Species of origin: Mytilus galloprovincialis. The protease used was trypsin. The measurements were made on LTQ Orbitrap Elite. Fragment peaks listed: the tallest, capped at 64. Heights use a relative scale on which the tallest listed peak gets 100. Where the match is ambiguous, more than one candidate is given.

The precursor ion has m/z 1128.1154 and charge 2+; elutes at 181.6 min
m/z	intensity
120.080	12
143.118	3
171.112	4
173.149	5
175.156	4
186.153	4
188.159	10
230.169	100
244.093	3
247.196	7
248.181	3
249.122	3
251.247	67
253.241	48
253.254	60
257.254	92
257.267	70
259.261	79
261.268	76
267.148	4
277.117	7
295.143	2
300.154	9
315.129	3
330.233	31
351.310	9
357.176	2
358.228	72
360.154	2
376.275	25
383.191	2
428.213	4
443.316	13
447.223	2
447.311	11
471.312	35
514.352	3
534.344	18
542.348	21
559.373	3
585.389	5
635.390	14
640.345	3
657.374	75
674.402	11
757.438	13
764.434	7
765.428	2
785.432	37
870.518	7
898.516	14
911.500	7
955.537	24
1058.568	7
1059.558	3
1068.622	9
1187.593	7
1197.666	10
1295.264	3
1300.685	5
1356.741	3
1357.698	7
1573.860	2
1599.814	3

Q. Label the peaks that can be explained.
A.
  376.28 y1
  447.31 y2
  534.34 y3
  635.39 y4
  764.43 y5
  911.50 y6
  1058.57 y7
  1300.69 y9
  358.23 b1
  471.31 b2
  542.35 b3
  657.37 b4
  785.43 b5
  898.52 b6
  955.54 b7
  1068.62 b8
  1197.67 b9
  640.35 b4-NH3
  330.23 a1
  443.32 a2
  514.35 a3
  757.44 a5
  870.52 a6
  300.15 LAD internal
  315.13 ADQ internal
  357.18 DQL internal
  428.21 LADQ internal
  447.22 GLEF internal
  120.08 F immonium
  230.17 tag ion

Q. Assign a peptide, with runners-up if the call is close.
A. (tmt)-QLADQLGLEFFETSAK(tmt), 99%

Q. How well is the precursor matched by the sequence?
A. Against the calculated m/z of 1128.1198, the error is -3.9 ppm.

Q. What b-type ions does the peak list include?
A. b1, b2, b3, b4, b5, b6, b7, b8 and b9.

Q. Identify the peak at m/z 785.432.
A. m/z 785.432 is assigned as b5, that is, the first 5 residues (QLADQ), charge 1+.